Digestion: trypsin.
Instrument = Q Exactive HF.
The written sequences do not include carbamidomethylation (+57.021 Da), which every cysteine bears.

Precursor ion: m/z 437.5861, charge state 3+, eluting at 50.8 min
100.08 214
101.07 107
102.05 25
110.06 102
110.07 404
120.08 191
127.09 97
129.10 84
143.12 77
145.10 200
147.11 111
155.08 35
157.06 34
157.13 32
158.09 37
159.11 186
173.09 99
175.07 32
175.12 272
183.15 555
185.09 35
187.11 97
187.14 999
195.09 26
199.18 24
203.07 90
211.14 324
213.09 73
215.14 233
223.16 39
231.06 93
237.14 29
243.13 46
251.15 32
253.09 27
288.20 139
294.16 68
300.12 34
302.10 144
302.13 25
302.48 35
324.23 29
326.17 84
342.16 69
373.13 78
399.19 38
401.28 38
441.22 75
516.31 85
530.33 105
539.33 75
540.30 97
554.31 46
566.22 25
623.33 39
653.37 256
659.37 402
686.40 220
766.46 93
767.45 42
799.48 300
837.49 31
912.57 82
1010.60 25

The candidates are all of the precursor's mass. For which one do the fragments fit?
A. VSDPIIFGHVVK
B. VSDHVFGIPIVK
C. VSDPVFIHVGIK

A = VSDPIIFGHVVK.

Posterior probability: 99%
Identified fragments: 110.07 Imm-H | 799.48 y7 | 686.40 y6 | 120.08 Imm-F | 159.11 a2 | 147.11 y1 | 187.11 b2 | 326.17 internal DPI | 129.10 y1-H2O | 912.57 y8 | 441.22 internal FGHV | 539.33 y5 | 342.16 internal FGH | 294.16 internal GHV | 554.31 y10-NH3(2+) | 399.19 b4 | 300.12 internal SDP | 324.23 internal PII | 302.13 b3